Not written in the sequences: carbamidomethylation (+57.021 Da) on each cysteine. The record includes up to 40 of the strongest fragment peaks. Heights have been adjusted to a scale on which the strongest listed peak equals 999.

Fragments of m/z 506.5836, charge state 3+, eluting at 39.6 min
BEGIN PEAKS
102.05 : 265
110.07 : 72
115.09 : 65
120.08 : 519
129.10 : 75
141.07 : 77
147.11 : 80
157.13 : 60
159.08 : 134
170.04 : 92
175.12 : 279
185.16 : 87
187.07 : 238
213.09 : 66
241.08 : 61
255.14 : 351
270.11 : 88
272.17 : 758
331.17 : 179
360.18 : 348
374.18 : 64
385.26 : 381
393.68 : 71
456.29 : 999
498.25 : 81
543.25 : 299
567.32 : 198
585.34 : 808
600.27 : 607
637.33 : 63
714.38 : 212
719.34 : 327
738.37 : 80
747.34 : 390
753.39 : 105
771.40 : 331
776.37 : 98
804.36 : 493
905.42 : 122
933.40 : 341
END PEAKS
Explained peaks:
- y4, 456.29
- y5, 585.34
- y2, 272.17
- b6, 600.27
- imm. F, 120.08
- b8, 804.36
- b7, 747.34
- y3, 385.26
- y2-NH3, 255.14
- b9, 933.40
- y7, 771.40
- a7, 719.34
- b5, 543.25
- y1, 175.12
- imm. E, 102.05
- int(GE), 187.07
- y6, 714.38
- y5-H2O, 567.32
- b3, 331.17
- int(GE-CO), 159.08
- y7-H2O, 753.39
- a8, 776.37
- int(PDG), 270.11
- b8-H2O++, 393.68
- int(PD), 213.09
- b7++, 374.18
Call: SSRPDGFGEEALPR
Confidence in the match: 0.99
Modified residues: none | Molecular formula: C64H100N20O23 | Calculated monoisotopic mass: 1516.7270 Da | Error: +1.3 ppm | Explained intensity: 86% | Bonds covered: 10 of 13 | Source protein: RNA recognition motif-containing protein (TGME49_217540, A0A125YG07) | Residues: 96-109 | Species: Toxoplasma gondii | Precursor neutral mass: 1516.729 Da | Order taken from the database: S1-R3, P4-D5

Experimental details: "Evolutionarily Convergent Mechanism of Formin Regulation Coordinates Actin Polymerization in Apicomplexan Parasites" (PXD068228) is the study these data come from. The origin of the sample is Toxoplasma gondii ME49. Experimental condition: strain: ME49; extract: in-gel tryptic digest. Enzymatic digestion was performed using trypsin. Tandem mass spectra were obtained on Orbitrap Eclipse.